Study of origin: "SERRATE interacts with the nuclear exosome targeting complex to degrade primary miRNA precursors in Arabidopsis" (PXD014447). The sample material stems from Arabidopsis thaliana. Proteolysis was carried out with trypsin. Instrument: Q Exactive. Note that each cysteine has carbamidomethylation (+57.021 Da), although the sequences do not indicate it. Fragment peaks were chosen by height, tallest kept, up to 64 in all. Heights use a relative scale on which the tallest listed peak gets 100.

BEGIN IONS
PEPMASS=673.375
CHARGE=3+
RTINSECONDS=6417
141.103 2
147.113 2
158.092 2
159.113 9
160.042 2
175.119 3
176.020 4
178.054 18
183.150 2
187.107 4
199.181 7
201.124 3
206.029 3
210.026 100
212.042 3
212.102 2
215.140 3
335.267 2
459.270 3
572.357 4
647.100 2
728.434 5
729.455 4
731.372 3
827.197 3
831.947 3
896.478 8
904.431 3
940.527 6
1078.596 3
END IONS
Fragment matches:
mz,ion
896.478,y17(2+)
199.181,a2
940.527,y9
728.434,y7
572.357,y5
175.119,y1
459.270,y4
831.947,y16(2+)
1078.596,b10
158.092,y1-NH3
Top hit: LLEAGRNLPNPDGVLINGR [fairly high, 90%]
Modifications: none
Elemental formula: C87H148N28O27
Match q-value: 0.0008
Order not shown by the fragments: A4-N10, P11-D12, G13-V14, I16-G18